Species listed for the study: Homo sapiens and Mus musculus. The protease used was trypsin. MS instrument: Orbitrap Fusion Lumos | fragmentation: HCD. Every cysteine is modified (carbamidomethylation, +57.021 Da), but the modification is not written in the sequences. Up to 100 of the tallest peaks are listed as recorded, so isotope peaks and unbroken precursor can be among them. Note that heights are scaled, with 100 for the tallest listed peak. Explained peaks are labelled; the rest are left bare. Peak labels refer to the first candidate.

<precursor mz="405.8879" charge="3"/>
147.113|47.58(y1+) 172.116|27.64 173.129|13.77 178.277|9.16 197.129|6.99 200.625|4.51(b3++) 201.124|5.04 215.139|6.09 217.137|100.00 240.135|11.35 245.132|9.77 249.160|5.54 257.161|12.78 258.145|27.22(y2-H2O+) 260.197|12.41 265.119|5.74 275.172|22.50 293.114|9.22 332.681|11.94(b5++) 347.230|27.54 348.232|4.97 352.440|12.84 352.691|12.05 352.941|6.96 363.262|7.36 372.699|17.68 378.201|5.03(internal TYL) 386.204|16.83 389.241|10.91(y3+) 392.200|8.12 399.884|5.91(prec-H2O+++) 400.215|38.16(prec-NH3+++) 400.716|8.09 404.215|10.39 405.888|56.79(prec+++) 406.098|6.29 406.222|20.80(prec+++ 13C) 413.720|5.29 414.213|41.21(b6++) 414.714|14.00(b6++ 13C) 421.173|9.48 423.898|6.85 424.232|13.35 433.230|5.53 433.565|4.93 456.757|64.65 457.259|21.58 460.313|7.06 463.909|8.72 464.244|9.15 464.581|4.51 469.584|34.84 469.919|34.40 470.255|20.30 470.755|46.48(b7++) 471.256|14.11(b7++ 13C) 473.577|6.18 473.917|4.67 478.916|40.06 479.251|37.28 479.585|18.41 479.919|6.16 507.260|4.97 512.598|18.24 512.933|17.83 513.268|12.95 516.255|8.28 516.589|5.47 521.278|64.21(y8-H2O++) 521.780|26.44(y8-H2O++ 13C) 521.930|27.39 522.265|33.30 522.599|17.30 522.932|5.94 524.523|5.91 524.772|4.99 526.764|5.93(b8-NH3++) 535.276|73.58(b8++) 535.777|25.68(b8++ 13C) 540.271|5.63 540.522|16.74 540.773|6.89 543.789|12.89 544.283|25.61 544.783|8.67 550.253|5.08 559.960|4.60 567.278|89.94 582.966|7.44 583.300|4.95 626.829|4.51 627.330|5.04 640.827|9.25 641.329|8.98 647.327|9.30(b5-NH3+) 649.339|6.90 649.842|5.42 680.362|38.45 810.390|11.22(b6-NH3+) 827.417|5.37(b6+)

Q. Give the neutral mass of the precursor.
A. It comes to 1214.642 Da, via (m/z − 1.00728) × 3.

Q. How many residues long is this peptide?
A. Residue count: 9.

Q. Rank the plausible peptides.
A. RSRYTYLEK
Probability: 99%